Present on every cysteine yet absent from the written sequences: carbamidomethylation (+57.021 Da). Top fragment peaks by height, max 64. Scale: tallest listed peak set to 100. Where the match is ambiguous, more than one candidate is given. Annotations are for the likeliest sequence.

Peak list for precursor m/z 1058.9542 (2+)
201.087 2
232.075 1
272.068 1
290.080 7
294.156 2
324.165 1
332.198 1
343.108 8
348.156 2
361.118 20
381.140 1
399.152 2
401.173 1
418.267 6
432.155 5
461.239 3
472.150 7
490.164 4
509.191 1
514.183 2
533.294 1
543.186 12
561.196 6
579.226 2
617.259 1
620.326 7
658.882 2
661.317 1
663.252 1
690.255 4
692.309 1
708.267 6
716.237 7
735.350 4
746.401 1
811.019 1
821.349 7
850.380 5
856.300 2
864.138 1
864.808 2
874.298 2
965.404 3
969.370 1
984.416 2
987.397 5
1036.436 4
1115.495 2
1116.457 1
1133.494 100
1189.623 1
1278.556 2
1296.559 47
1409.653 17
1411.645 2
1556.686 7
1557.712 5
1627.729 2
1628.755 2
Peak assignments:
- y4, 418.267
- y5 +D, 533.294
- y6 +S, 620.326
- y7 +D, 735.350
- y8 +D, 850.380
- y9 +D, 965.404
- y10 +A, 1036.436
- y11 +P, 1133.494
- y12 +Y, 1296.559
- y13 +L, 1409.653
- y15 +AF, 1627.729
- b2 +EA, 201.087
- b3 +C, 361.118
- b4 +E, 490.164
- b5 +A, 561.196
- b6 +F, 708.267
- b7 +L, 821.349
- b8 +Y, 984.416
- y11-H2O, 1115.495
- y11-NH3, 1116.457
- y12-H2O, 1278.556
- b3-H2O, 343.108
- b4-H2O, 472.150
- b5-H2O, 543.186
- b6-H2O, 690.255
- int(AC), 232.075
- int(CE-H2O), 272.068
- int(CE), 290.080
- int(AFL), 332.198
- int(EAF), 348.156
- int(PADD), 399.152
- int(ACEA), 432.155
- int(EAFL), 461.239
Possible sequences: {"EACEAFLYPADDDSDSAIK": "secure, 99%"}
PTMs: only the fixed ones; Molecular formula: C90H133N21O36S; Calculated monoisotopic mass: 2115.8943 Da; Precursor error: -0.2 ppm; Share of listed intensity explained: 84%; From protein: Protein DD3-3 (NEMVEDRAFT_v1g239646, A7RNS1); Taxon: Nematostella vectensis; Measured neutral mass: 2115.894 Da; Order not shown by the fragments: E1-A2, S16-K19

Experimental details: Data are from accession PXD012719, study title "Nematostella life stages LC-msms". Organism(s): Nematostella vectensis. Peptides were generated by digestion with trypsin. Mass spectrometer: Q Exactive. Multiply charged fragments may be listed at their singly charged m/z, since the data were charge-deconvoluted.